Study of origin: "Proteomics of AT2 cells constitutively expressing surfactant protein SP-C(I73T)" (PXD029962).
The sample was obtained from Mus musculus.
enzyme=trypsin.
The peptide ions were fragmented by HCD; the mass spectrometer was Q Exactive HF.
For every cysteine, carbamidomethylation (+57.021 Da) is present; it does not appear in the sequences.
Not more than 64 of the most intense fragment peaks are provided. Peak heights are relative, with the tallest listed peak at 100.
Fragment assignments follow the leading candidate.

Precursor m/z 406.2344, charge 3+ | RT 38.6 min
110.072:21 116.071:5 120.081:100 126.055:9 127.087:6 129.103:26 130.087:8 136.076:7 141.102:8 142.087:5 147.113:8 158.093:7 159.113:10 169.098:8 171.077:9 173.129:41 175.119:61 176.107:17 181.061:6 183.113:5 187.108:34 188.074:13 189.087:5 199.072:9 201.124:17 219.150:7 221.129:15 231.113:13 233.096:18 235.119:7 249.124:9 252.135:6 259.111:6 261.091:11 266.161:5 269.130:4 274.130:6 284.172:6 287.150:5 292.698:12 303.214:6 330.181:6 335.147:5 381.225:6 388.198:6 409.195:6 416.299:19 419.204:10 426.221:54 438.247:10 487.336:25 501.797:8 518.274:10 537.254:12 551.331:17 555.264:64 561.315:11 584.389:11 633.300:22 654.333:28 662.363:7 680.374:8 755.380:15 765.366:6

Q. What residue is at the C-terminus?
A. The residue is arginine (R).

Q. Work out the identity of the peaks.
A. imm F (120.08), y1 (175.12), a2 (187.11), y4 (487.34), b5 (633.30), y3 (416.30), y9^2 (551.33), y5^2 (292.70), y5 (584.39), b4 (518.27), internal FRD (419.20), y8^2 (501.80), y1-NH3 (158.09), y2 (303.21)

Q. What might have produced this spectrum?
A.
1. DVFRDPALKR, 99%

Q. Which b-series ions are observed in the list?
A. b4 and b5.